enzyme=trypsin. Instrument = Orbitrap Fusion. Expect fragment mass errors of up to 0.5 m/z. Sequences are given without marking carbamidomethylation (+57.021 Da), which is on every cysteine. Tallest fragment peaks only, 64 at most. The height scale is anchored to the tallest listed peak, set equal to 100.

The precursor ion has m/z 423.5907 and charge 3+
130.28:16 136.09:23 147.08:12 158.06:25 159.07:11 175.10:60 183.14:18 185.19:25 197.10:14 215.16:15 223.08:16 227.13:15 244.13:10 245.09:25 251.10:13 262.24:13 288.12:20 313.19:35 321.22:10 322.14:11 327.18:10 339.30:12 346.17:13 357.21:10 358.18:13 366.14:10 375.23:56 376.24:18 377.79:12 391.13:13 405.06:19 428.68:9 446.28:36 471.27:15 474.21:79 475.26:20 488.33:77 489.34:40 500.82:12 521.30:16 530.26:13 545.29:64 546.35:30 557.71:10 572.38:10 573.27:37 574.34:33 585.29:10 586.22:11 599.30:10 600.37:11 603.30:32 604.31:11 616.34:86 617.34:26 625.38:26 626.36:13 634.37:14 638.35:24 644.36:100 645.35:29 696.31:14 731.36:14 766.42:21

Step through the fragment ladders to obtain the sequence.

Precursor m/z 423.5907, charge 3+, neutral mass 1267.750 Da.

Here is the y series, read from the C-terminus and starting from water plus a proton (19.018):
y1 175.10: +156.08 = R
y2 262.24: +87.14 = S
y3 375.23: +112.99 = L/I
y4 488.33: +113.10 = L/I
y5 625.38: +137.05 = H
y6 696.31: +70.93 = A
How far from the last y ion to MH+? 572.45 = an unresolved gap

Reading the b ions from the N-terminus, with a proton (1.007) as the start:
b(n) 327.18: +326.17 = a mass that would fit Y + Y
b(n) 474.21: +147.03 = F
b(n) 573.27: +99.06 = V
b(n) 644.36: +71.09 = A

These singly charged ions give only part of the sequence: [gap 326.17]FVAHLLSR. I and L are not distinguished.

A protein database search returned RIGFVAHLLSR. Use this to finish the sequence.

The gap of 326.17 is RIG, calculated 326.207.
Its calculated mass is 1267.751 Da, and the precursor gives 1267.750.

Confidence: 99%
Peak labels: 175.10 y1, 262.24 y2, 375.23 y3, 488.33 y4, 625.38 y5, 313.19 y5(2+), 696.31 y6, 327.18 b3, 474.21 b4, 573.27 b5, 644.36 b6, 391.13 b7(2+), 158.06 y1-NH3, 244.13 y2-H2O, 357.21 y3-H2O, 358.18 y3-NH3, 471.27 y4-NH3, 376.24 y3 M+1, 475.26 b4 M+1, 626.36 y5 M+1, 645.35 b6 M+1